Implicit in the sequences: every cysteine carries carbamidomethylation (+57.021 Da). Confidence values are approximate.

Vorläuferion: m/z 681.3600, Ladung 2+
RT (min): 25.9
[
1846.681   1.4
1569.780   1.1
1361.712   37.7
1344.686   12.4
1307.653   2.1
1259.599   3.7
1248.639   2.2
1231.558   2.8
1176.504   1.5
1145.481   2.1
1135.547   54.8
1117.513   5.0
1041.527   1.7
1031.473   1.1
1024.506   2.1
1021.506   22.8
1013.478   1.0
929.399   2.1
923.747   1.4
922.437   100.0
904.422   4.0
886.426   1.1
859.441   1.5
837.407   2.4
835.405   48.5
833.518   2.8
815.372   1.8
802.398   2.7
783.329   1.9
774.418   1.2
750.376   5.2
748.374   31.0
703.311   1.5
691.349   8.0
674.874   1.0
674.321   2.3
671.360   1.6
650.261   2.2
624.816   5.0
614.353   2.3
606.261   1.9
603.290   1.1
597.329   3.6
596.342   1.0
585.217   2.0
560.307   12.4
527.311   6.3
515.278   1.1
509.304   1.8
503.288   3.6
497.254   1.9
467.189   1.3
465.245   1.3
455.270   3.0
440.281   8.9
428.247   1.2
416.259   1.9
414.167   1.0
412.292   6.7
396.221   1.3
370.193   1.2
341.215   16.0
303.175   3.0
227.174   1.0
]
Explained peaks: y3 +GAR at 303.18, y4 +I at 416.26, y5 +S at 503.29, y6 +G at 560.31, y7 +M at 691.35, y8 +G at 748.37, y9 +S at 835.41, y10 +S at 922.44, y11 +V at 1021.51, y12 +N at 1135.55, y13 +I at 1248.64, y13 2+ at 624.82, b2 +II at 227.17, b3 +N at 341.22, b4 +V at 440.28, b5 +S at 527.31, b6 +S at 614.35, b7 +G at 671.36, b8 +M at 802.40, b9 +G at 859.44, y7-NH3 at 674.32, y10-H2O at 904.42, y12-H2O at 1117.51, b5-H2O at 509.30, b6-H2O at 596.34, b6-NH3 at 597.33, b11-H2O at 1041.53, a4 at 412.29, precursor at 1361.71
Sequence: IINVSSGMGSIGAR
Estimated probability: 99%
Monoisotopic mass: 1360.7133 Da
Mass error: -5.8 ppm
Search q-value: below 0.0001
Taxon: Periconia digitata
Observed mass: 1360.705 Da
Order not shown by the fragments: G12-R14

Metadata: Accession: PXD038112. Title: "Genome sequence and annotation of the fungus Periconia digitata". Organism of origin: Periconia digitata. The digesting enzyme was trypsin. Acquired on timsTOF Pro.